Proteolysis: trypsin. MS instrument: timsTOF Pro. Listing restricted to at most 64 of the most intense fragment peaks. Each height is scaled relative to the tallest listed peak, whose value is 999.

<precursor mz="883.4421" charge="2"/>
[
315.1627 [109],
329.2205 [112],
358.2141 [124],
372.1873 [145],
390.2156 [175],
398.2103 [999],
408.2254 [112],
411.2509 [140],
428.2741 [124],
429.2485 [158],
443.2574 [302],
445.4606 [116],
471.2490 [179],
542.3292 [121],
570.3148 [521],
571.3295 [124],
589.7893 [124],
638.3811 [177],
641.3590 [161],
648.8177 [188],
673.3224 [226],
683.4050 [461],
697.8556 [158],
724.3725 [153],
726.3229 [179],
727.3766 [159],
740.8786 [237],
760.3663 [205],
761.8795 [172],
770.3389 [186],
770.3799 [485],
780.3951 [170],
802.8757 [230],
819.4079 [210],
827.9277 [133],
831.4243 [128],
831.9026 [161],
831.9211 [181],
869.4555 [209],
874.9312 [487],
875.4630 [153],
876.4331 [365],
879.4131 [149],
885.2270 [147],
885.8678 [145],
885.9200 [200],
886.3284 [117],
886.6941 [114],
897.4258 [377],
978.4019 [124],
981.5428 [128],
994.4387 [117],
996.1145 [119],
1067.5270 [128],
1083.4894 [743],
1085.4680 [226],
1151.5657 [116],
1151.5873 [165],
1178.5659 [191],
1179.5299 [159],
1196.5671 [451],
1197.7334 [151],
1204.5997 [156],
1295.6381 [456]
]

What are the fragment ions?
b3 315.16
b4 372.19
y3 398.21
a5 443.26
b5 471.25
b6 570.31
y11-H2O^2 589.79
b7 683.41
y13^2 697.86
y7 760.37
b9 869.46
precursor-NH3^2 874.93
y8-H2O 879.41
y8 897.43
y9-H2O 994.44
y10 1083.49
y11-H2O 1178.57
y11-NH3 1179.53
y11 1196.57
b13-NH3 1204.60
y12 1295.64

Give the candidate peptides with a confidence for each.
NISGVVLADHSGAFHNK (almost certain, 99%)

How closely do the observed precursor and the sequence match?
The theoretical m/z is 883.4526, which gives an error of -11.9 ppm.

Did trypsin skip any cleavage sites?
Zero.